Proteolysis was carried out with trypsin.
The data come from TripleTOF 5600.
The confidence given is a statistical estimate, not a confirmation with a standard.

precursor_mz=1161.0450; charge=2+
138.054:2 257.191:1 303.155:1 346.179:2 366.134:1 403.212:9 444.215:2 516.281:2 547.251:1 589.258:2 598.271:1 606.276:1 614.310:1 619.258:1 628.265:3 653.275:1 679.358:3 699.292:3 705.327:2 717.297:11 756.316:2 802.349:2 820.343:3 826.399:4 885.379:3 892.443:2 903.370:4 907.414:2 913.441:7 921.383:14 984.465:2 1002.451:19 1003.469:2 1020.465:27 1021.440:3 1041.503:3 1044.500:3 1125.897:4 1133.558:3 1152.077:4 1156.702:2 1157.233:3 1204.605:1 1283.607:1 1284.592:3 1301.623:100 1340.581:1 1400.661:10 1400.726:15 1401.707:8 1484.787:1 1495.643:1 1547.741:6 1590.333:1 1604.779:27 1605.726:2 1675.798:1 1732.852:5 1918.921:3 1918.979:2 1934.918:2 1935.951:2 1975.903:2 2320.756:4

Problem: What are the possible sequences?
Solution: SIDASDGAGFVPYQSFYLGGGGR, probability 0.99

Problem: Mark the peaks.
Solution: 346.179 is y4; 403.212 is y5; 516.281 is y6; 679.358 is y7; 913.441 is y9; 1041.503 is y10; 1301.623 is y12; 1547.741 is y14; 1604.779 is y15; 1675.798 is y16; 1732.852 is y17; 1934.918 is y19; 1003.469 is y20++; 589.258 is b6; 717.297 is b8; 921.383 is b10; 1020.465 is b11; 1495.643 is b15; 1918.921 is b18; 1975.903 is b19; 1283.607 is y12-H2O; 1284.592 is y12-NH3; 628.265 is b7-H2O; 699.292 is b8-H2O; 756.316 is b9-H2O; 903.370 is b10-H2O; 1002.451 is b11-H2O